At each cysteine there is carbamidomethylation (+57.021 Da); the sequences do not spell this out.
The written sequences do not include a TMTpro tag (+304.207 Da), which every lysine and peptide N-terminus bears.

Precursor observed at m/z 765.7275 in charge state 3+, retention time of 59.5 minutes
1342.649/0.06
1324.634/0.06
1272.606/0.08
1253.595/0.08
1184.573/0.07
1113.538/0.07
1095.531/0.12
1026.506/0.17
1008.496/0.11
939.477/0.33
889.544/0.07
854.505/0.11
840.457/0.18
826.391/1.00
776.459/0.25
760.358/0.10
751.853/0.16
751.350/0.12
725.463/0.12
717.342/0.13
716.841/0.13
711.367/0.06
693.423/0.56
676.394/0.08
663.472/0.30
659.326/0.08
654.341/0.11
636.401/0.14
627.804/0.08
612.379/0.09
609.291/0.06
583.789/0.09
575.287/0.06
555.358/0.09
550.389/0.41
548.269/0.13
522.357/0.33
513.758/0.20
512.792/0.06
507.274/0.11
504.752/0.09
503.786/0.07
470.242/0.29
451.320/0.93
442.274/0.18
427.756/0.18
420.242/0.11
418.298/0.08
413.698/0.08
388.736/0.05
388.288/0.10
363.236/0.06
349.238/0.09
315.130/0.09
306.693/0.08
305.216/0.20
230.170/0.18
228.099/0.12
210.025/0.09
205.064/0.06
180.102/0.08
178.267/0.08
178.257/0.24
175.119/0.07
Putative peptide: DSFGDLSSASAIM[Oxidation]GNAK
ID confidence: 90%
Not ruled out: nothing close
Mods: oxidation on M13 | Matched intensity: 52% | Cleavage: one end was not made by the enzyme
Labelled peaks:
m/z 826.391: b5
m/z 451.320: y1
m/z 693.423: y4
m/z 939.477: b6
m/z 522.357: y2
m/z 776.459: y5-CH4SO
m/z 305.216: tag ion
m/z 840.457: y5
m/z 1026.506: b7
m/z 636.401: y3
m/z 1095.531: b8-H2O
m/z 420.242: b1
m/z 507.274: b2
m/z 1008.496: b7-H2O
m/z 654.341: b3
m/z 676.394: y4-NH3
m/z 1253.595: b10-H2O
m/z 1184.573: b9
m/z 1113.538: b8
m/z 889.544: y6-CH4SO
m/z 711.367: b4
m/z 205.064: int. M[Oxidation]G
m/z 1324.634: b11-H2O
m/z 1342.649: b11
m/z 512.792: y7(2+)

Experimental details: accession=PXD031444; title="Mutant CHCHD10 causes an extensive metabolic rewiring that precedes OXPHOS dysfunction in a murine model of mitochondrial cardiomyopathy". The biological material was derived from Mus musculus. Conditions of this sample: material: heart. Cleaved with trypsin. Acquisition: HCD on Orbitrap Fusion Lumos.